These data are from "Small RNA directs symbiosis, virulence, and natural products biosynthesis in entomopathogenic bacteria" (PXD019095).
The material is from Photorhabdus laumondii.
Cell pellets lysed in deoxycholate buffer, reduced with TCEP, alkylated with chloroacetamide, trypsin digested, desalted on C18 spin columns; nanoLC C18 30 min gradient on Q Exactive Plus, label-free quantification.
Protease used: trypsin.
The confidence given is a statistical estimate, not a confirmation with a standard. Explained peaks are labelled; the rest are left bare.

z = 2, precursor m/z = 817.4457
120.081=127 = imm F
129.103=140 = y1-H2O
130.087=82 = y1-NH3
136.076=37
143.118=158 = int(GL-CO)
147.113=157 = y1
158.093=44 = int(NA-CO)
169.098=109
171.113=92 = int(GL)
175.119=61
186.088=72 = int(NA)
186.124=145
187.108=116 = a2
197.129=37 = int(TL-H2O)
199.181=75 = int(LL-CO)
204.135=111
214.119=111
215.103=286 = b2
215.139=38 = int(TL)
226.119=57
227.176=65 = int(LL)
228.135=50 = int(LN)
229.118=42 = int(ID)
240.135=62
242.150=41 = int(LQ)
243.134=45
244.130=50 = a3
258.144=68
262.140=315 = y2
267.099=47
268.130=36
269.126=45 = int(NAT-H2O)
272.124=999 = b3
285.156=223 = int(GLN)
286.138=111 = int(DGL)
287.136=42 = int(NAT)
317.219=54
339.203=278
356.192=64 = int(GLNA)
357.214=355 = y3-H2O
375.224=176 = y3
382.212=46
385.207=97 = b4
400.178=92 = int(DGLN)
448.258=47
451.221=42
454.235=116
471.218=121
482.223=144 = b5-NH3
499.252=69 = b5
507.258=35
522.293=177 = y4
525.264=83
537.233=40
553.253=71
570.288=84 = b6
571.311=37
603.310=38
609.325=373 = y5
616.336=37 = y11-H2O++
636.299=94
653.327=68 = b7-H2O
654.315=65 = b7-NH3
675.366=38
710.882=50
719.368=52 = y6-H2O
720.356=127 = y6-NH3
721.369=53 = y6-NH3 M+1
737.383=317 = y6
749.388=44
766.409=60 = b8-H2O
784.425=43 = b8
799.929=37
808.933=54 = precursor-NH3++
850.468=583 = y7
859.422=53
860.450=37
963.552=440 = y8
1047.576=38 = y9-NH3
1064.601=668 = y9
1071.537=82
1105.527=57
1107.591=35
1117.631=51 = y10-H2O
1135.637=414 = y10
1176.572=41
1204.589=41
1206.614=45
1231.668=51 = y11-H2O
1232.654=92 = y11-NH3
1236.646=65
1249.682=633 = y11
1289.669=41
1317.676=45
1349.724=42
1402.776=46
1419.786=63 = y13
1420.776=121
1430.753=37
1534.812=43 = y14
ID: VDGLNATLLQSFIDK (firm)
Molecular formula: C73H120N18O24
Theoretical neutral mass: 1632.8723 Da
Share of listed intensity explained: 75%
Bonds covered: 14 of 14
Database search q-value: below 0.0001
Order not shown by the fragments: none